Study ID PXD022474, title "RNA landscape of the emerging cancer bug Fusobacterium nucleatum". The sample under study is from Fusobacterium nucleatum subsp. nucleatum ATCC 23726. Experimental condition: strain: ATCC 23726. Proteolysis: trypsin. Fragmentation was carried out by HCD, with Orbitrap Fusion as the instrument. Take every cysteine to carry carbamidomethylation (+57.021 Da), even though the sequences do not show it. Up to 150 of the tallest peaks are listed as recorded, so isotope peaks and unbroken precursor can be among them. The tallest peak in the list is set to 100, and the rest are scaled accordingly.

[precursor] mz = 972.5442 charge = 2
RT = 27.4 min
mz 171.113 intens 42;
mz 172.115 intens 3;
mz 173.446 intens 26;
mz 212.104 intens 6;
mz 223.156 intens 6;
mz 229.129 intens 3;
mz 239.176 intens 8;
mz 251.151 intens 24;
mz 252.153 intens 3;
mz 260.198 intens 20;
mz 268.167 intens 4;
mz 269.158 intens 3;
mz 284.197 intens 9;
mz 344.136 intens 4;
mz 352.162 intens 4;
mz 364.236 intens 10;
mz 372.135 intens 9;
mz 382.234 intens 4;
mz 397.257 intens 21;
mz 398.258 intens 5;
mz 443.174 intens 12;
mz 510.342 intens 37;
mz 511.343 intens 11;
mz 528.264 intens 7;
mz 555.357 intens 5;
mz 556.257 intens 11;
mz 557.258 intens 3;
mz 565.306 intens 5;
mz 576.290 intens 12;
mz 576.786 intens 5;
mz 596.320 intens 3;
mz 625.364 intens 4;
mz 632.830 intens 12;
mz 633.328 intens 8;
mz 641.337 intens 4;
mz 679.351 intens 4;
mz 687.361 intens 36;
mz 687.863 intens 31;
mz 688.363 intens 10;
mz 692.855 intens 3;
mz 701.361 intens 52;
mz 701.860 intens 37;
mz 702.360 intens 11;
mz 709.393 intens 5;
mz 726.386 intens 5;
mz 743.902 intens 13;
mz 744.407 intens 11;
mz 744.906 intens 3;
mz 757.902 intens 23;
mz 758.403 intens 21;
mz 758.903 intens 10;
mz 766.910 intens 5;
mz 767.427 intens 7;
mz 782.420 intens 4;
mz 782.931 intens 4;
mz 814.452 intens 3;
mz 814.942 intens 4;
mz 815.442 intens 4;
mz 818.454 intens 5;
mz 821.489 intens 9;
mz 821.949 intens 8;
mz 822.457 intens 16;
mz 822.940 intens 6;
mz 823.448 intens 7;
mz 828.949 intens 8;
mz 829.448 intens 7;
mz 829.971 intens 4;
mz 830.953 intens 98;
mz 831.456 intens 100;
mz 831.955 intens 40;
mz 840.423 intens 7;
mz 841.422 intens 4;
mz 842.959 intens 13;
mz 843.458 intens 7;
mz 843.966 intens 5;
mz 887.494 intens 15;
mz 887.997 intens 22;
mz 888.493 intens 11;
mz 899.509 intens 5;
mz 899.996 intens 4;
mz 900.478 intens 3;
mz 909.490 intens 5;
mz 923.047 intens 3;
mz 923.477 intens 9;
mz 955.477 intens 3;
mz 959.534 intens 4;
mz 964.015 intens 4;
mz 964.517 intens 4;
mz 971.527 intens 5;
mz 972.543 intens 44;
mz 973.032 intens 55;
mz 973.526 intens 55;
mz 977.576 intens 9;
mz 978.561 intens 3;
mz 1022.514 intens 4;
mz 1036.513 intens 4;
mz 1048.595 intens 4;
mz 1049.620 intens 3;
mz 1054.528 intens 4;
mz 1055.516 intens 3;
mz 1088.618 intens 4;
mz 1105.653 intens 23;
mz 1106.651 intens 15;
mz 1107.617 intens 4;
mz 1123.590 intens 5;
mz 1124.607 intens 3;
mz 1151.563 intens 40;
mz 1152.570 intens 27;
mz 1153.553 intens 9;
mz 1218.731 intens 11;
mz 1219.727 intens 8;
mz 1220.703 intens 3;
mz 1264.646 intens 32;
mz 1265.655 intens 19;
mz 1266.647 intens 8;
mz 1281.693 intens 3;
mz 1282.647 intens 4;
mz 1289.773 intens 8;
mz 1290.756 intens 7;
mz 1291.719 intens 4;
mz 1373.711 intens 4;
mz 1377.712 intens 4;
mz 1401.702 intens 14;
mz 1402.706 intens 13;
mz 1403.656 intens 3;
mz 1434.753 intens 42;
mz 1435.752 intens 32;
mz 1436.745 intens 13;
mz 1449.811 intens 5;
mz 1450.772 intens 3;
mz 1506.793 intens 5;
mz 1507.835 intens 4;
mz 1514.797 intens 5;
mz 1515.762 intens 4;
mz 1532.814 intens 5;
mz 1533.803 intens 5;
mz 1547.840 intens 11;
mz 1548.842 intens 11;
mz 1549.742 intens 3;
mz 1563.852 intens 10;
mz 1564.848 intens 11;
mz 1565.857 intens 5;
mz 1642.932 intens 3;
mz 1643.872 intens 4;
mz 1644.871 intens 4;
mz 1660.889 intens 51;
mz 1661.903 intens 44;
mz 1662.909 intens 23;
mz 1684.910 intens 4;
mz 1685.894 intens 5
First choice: VALPGGCAIGARPVDLHLK
Chance of being right: 99%
Molecular formula: C86H146N26O23S
Monoisotopic mass: 1943.0775 Da
Precursor error: -1.9 ppm
Protein match: UDP-N-acetylglucosamine 1-carboxyvinyltransferase (murA, Q8RIQ1)
Position in protein: 112-130
Observed mass: 1943.074 Da
Annotation: [(260.198, "y(2)"), (397.257, "y(3)"), (510.342, "y(4)"), (625.364, "y(5)"), (821.489, "y(7)"), (977.576, "y(8)"), (1105.653, "y(10)"), (1218.731, "y(11)"), (1289.773, "y(12)"), (1449.811, "y(13)"), (1563.852, "y(15)"), (782.420, "y(15) 2+"), (1660.889, "y(16)"), (830.953, "y(16) 2+"), (887.494, "y(17) 2+"), (171.113, "b(2)"), (284.197, "b(3)"), (1123.590, "b(12)"), (1434.753, "b(15)"), (1547.840, "b(16)"), (1684.910, "b(17)"), (842.959, "b(17) 2+"), (899.509, "b(18) 2+"), (1088.618, "y(10)-NH3"), (1643.872, "y(16)-NH3"), (821.949, "y(16)-H2O 2+"), (972.543, "precursor 2+"), (212.104, "internal PGG"), (223.156, "internal LH-CO"), (251.151, "internal LH"), (268.167, "internal LPG"), (364.236, "internal LHL"), (372.135, "internal PGGC"), (443.174, "internal PGGCA"), (556.257, "internal PGGCAI"), (172.115, "b(2) 13C"), (252.153, "internal LH 13C"), (398.258, "y(3) 13C"), (511.343, "y(4) 13C"), (557.258, "internal PGGCAI 13C"), (831.456, "y(16) 2+ 13C"), (831.955, "y(16) 2+ 13C2"), (843.458, "b(17) 2+ 13C"), (843.966, "b(17) 2+ 13C2"), (887.997, "y(17) 2+ 13C"), (888.493, "y(17) 2+ 13C2"), (1106.651, "y(10) 13C"), (1219.727, "y(11) 13C"), (1435.752, "b(15) 13C"), (1436.745, "b(15) 13C2"), (1548.842, "b(16) 13C"), (1564.848, "y(15) 13C"), (1565.857, "y(15) 13C2"), (1644.871, "y(16)-NH3 13C"), (1661.903, "y(16) 13C"), (1662.909, "y(16) 13C2")]